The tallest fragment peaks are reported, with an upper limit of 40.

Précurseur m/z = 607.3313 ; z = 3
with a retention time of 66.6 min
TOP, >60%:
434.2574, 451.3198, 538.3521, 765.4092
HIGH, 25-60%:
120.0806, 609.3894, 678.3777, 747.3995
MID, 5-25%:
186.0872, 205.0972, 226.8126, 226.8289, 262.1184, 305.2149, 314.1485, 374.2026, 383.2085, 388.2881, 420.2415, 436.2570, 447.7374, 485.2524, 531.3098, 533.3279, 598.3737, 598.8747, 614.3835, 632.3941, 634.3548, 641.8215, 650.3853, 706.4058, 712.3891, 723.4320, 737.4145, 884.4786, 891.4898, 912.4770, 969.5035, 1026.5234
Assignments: 120.0806 imm F | 186.0872 int. AN | 205.0972 int. FG | 262.1184 int. FGG | 305.2149 cleaved tag | 314.1485 int. GANA | 434.2574 b1 | 451.3198 y1 | 531.3098 b2 | 538.3521 y2 | 609.3894 y3 | 650.3853 a3 | 678.3777 b3 | 706.4058 y4-NH3 | 723.4320 y4 | 737.4145 a4 | 747.3995 b4-H2O | 765.4092 b4 | 884.4786 a5 | 891.4898 y7-NH3 | 912.4770 b5 | 969.5035 b6 | 1026.5234 b7
Top candidate: (tmtpro)-EPFSFGGANASK(tmtpro)
Reliability: very strong
Calculated mass: 1818.9761 Da | Mass error: -2.2 ppm | Intensity explained: 80% | Backbone bonds with an ion: 11 of 11 | From protein: Methylmalonate-semialdehyde dehydrogenase (mmsA, Q6MMT9) | Location: 445-456

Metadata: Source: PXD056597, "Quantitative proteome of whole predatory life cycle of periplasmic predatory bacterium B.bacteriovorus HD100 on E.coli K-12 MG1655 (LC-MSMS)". Taxon: Bdellovibrio bacteriovorus HD100. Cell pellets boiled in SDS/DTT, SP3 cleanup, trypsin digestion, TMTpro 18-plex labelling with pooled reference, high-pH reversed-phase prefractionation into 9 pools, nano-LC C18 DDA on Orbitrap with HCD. Experimental condition: strain: HD100 and K-12 MG1655; material: cell pellet; genotype: wild type; medium: Ca/HEPES buffer. The sample was digested using trypsin. These spectra were measured on Orbitrap Fusion Lumos.